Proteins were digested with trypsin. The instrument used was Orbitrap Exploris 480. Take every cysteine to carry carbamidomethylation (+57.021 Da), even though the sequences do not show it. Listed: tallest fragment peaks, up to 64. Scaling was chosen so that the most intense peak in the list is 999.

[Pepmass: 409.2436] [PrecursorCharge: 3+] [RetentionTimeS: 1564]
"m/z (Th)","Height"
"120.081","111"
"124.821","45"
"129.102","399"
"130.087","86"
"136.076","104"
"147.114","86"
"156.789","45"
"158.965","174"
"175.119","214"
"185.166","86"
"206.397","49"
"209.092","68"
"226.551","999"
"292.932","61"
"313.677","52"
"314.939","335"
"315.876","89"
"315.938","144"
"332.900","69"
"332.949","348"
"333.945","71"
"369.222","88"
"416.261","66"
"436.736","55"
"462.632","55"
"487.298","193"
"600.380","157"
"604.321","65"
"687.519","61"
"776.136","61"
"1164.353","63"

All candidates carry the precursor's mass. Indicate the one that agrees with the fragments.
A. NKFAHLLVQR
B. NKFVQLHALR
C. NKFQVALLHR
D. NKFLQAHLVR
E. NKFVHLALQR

Best fit: E
Ion matches (b and y): 1 for A, 2 for B, 1 for C, 1 for D and 6 for E.

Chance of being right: 0.98
Assigned peaks: y1 (175.119); y3 (416.261); y4 (487.298); y5 (600.380); y6 2+ (369.222); b5 2+ (313.677); imm(F) (120.081)